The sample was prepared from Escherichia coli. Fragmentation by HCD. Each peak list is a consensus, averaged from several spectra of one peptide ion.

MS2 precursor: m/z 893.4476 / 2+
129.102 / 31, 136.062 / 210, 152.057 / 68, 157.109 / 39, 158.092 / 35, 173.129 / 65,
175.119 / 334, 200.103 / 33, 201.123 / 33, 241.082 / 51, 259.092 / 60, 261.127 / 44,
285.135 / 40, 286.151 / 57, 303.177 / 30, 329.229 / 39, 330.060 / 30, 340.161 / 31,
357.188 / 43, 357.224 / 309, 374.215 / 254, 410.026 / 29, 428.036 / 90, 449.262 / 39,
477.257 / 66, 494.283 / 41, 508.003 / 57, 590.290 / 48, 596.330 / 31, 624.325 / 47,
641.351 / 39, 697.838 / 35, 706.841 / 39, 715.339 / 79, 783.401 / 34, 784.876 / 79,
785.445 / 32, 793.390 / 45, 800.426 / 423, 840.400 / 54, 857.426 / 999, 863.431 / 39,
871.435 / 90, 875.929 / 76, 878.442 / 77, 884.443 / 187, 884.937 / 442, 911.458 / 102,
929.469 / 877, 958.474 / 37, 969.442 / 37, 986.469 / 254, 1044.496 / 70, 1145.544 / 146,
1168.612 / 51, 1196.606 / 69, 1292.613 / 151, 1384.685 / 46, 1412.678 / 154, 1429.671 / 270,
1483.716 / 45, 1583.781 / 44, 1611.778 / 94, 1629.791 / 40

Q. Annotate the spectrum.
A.
y1 +R 175.12
y2 +Q 303.18
y3 +A 374.22
y5 +SE 590.29
y7 +PI 800.43
y8 +E 929.47
y9 +D 1044.50
y10 +T 1145.54
y11 +F 1292.61
y12 +H 1429.67
y12 2+ 715.34
y13 2+ +R 793.39
b2 +SI 201.12
b3 +R 357.22
b4 +H 494.28
b5 +F 641.35
b7 +TD 857.43
b8 +E 986.47
b10 +PI 1196.61
b12 +SE 1412.68
b12 2+ 706.84
b13 +A 1483.72
b14 +Q 1611.78
y1-H2O 157.11
y1-NH3 158.09
y2-NH3 286.15
y3-NH3 357.19
y7-NH3 783.40
y8-H2O 911.46
y13-NH3 2+ 784.88
b4-NH3 477.26
b5-NH3 624.33
b7-NH3 840.40
b8-NH3 969.44
b12-H2O 2+ 697.84
a2 173.13
a3 329.23
a8 958.47
a10 1168.61
a12 1384.69
a14 1583.78
parent-H2O 2+ 884.44
parent-NH3 2+ 884.94
int. AQ 200.10
int. HF 285.14

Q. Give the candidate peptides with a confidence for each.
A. SIRHFTDEPISEAQR
Conf.: near certain
Lower-ranked matches: none in contention

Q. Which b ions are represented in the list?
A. b2, b3, b4, b5, b7, b8, b10, b12, b13 and b14.

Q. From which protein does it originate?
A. Oxygen-insensitive NADPH nitroreductase (nfsA, P17117), residues 13 to 27.

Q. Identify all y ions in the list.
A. y1, y2, y3, y5, y7, y8, y9, y10, y11, y12 and y13.

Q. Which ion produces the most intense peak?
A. The signal at m/z 857.426 corresponds to b7, namely the first 7 residues (SIRHFTD), charge 1+.